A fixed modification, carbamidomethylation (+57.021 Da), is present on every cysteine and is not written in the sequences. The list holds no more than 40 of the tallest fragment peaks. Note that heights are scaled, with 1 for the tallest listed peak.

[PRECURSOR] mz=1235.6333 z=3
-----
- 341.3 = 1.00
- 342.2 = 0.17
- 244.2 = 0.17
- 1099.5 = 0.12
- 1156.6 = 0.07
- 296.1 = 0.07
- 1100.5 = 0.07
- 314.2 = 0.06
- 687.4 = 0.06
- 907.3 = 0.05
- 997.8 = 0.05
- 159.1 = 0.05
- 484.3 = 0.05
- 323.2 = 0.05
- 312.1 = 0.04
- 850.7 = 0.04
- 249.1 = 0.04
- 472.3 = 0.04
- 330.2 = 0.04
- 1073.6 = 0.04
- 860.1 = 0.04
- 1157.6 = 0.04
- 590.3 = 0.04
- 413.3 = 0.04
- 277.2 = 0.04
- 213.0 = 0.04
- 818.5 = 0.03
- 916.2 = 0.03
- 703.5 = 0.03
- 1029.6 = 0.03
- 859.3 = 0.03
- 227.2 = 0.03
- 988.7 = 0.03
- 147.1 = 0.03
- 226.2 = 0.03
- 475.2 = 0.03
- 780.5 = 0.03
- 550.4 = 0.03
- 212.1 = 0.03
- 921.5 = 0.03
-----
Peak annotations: [(147.1, "y1 +K"), (244.2, "y2 +P"), (341.3, "y3 +P"), (472.3, "y4 +M"), (687.4, "y6 +NT"), (1099.5, "y10"), (550.4, "y10^2"), (1156.6, "y11 +G"), (413.3, "b3 +LLW"), (484.3, "b4 +A"), (1073.6, "b10"), (916.2, "b17^2"), (997.8, "b18^2 +Y"), (226.2, "y2-H2O"), (323.2, "y3-H2O"), (988.7, "b18-H2O^2"), (159.1, "imm W"), (1100.5, "y10+i"), (1157.6, "y11+i")]
Suggested sequence: LLWASTGTKDPSFPDTLYIDTLIGPDTVNTMPPK (90%)
Modifications: none
Theoretical neutral mass: 3703.8695 Da
Precursor error: +2.3 ppm
Intensity explained: 68%
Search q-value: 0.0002
From protein: Transaldolase (tal, A0A7Y7QSP0)

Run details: The study covers Rhizobium sp. Leaf68 and Sphingomonas sp. Leaf257. Enzyme used for proteolysis: trypsin. Mass spectrometer Orbitrap Fusion, fragmentation HCD. Low-resolution MS/MS; allow 0.5 m/z on fragment masses.